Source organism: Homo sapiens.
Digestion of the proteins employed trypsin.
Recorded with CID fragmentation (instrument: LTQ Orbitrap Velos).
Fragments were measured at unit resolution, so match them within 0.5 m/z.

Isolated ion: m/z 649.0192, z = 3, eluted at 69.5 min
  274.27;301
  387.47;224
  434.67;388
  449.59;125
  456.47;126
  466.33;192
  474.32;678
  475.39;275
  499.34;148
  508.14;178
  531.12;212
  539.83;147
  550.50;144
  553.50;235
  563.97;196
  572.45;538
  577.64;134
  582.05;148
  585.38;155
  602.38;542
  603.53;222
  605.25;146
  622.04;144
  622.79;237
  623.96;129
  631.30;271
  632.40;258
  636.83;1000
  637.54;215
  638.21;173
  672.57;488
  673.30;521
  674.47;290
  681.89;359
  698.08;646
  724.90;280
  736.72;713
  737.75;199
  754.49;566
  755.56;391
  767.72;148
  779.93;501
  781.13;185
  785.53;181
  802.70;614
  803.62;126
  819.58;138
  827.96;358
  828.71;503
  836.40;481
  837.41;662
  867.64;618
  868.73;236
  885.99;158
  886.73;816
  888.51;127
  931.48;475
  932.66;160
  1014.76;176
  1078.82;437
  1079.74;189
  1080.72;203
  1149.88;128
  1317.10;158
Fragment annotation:
274.27,y2
387.47,y3
434.67,b7(2+)
466.33,y8(2+)
474.32,y4
475.39,y4 isotope
508.14,b8(2+)
539.83,y9(2+)
572.45,b9(2+)
585.38,y5-17
602.38,y5
603.53,y5 isotope
636.83,b10(2+)
672.57,b11(2+)
673.30,y6
674.47,y6 isotope
736.72,b12(2+)
754.49,b6
779.93,b13(2+)
785.53,y7-17
802.70,y7
803.62,y7 isotope
836.40,b14(2+)
867.64,b7
868.73,b7 isotope
885.99,b15(2+) or y15-18(2+)
931.48,y8
932.66,y8 isotope
1014.76,b8
1078.82,y9
1079.74,y9 isotope
Ranked matches: {"RIEIQNIFEEAQSLVR": 0.99}
Formula: C85H141N25O27; Bonds covered: 9 of 15; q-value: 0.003; Protein: BAG family molecular chaperone regulator 5 (BAG5, Q9UL15); Position in protein: 91-106; Precursor neutral mass: 1944.036 Da; Peptide ends: one end was not made by the enzyme; Residues the ladder does not order: R1-N6, V15-R16